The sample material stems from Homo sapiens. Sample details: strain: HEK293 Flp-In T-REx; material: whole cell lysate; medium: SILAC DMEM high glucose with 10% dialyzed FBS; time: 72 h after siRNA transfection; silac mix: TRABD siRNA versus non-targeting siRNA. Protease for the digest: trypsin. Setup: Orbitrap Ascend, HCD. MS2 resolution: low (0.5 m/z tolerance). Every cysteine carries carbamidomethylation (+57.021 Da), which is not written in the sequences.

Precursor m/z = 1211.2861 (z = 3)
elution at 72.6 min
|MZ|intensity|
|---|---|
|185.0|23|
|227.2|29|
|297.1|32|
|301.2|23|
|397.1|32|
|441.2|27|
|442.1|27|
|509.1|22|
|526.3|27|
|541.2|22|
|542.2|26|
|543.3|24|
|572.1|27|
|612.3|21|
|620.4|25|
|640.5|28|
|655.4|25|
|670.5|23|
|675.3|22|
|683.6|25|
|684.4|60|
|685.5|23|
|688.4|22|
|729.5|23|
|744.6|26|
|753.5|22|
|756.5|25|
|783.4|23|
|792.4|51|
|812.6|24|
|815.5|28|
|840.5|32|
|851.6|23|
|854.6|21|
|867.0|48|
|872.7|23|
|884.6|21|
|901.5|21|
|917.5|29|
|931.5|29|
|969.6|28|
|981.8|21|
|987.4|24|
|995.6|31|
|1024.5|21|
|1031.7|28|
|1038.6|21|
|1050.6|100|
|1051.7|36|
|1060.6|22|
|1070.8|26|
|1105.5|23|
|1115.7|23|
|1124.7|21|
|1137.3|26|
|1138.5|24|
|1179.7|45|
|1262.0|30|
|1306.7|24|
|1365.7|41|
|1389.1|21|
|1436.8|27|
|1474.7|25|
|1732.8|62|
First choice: GLDYYTGVIYEAVLLQTPAQAGEEPLGVGSVAAGGR[Label:13C(6)15N(4)] (90%)
Modifications: a heavy SILAC label on R36
Molecular formula: C156[13C]6H253N37[15N]4O53
Precursor mass error: -2.2 ppm
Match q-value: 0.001
Protein: Histidine--tRNA ligase, cytoplasmic (HARS1, P12081)
Species: Homo sapiens
Precursor neutral mass: 3630.836 Da
Marked peaks: {"y1": 185.0, "y5": 441.2, "b5": 612.3, "y15^2": 683.6, "y8": 684.4, "y8 M+1": 685.5, "y9": 783.4, "y10": 840.5, "y19^2": 867.0, "y20^2": 917.5, "y21^2": 981.8, "y12": 1050.6, "y12 M+1": 1051.7, "y13": 1179.7, "y15": 1365.7, "y16": 1436.8, "b28^2": 1474.7, "y19": 1732.8}